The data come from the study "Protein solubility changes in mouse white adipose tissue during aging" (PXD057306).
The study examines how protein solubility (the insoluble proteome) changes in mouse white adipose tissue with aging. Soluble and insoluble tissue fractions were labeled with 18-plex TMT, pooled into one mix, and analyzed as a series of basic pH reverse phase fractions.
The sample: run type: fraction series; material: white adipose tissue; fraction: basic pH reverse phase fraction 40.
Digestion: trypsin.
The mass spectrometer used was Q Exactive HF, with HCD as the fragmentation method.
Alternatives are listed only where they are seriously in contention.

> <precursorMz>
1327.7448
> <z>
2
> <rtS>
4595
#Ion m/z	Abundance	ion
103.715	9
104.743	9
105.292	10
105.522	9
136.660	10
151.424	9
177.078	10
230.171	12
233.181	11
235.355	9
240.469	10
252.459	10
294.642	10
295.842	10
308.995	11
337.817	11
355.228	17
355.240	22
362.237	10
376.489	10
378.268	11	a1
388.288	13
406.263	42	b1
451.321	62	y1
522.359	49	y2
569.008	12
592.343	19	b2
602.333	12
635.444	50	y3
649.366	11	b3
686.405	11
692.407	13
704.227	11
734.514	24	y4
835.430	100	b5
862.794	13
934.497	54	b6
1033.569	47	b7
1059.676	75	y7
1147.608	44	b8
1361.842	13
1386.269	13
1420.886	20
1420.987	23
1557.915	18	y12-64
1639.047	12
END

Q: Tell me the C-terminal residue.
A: Lysine (K)

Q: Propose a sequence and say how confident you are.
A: [TMTpro]-TWGADVVNM[Oxidation]TTVPEVVLAK[TMTpro]
Estimated confidence: almost certain, 99%
Close rivals: none close